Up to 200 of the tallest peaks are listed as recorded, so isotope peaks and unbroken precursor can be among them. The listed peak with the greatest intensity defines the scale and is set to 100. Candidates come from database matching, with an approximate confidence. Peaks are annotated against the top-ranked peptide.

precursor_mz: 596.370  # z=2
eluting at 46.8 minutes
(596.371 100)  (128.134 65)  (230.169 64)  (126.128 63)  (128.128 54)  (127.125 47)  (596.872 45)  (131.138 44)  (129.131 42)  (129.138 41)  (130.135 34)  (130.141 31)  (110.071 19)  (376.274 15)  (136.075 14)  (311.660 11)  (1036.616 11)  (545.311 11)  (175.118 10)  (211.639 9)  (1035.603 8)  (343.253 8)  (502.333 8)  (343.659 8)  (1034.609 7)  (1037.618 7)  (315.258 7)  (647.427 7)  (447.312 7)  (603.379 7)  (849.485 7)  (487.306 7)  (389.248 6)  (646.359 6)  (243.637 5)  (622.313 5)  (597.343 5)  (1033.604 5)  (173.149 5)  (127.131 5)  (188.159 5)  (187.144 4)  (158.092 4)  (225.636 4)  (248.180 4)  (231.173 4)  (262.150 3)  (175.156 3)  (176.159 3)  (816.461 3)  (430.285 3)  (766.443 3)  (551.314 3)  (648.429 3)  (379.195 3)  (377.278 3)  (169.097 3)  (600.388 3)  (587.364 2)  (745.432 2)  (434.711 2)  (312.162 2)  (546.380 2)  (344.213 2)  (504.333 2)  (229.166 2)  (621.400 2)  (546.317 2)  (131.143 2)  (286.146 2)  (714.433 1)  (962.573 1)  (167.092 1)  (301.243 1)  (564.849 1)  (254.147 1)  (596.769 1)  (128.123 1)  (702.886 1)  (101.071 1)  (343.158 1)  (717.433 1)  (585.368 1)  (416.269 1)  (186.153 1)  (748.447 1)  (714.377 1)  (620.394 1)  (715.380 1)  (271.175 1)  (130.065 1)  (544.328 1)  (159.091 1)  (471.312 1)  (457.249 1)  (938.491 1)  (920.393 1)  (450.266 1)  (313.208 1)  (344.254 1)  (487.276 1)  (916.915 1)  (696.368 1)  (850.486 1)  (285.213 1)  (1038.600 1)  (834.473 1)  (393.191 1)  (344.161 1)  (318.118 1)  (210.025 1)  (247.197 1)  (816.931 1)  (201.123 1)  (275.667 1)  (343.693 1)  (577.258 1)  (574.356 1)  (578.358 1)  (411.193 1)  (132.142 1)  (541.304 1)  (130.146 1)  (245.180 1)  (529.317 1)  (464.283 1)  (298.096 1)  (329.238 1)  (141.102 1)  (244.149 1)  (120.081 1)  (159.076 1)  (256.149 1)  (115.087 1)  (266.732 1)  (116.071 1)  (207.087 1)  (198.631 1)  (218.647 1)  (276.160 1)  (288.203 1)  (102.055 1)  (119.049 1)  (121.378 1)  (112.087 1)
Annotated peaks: [(376.274, "y1 +K(tmt)"), (447.312, "y2 +A"), (546.380, "y3 +V"), (647.427, "y4 +T"), (849.485, "y6 +SD"), (343.253, "b1 +(tmt)-I"), (430.285, "b2 +S"), (545.311, "b3 +D"), (646.359, "b4 +T"), (745.432, "b5 +V"), (816.461, "b6 +A"), (315.258, "a1"), (717.433, "a5"), (587.364, "prec-18^2+"), (596.371, "prec^2+"), (230.169, "cleaved tag"), (126.128, "reporter"), (127.125, "reporter"), (127.131, "reporter"), (128.123, "reporter"), (128.128, "reporter"), (128.134, "reporter"), (129.131, "reporter"), (129.138, "reporter"), (130.135, "reporter"), (130.141, "reporter"), (130.146, "reporter"), (131.138, "reporter"), (131.143, "reporter"), (132.142, "reporter iso1"), (231.173, "cleaved tag iso1"), (377.278, "y1 iso1"), (546.317, "b3 iso1"), (596.872, "prec^2+ iso1"), (648.429, "y4 iso1"), (850.486, "y6 iso1")]
Candidate: (tmt)-ISDTVAK(tmt) - 0.99
Modifications: a TMT 6/10/11-plex tag on the N-terminus and a TMT 6/10/11-plex tag on K7
Theoretical neutral mass: 1190.7276 Da
Cleavages seen: 6 of 6
Protein's organism: Mus musculus
Precursor neutral mass: 1190.725 Da

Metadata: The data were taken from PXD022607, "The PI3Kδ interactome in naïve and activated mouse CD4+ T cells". The biological material was derived from Mus musculus. Sample conditions: material: CD4+ T cell blasts; extract: streptavidin affinity purification; mixed: p110δ-AviTag vs control pull-down, unstimulated vs TCR-stimulated. Peptides were produced with trypsin as the protease. Run on Q Exactive Plus, fragmented with HCD.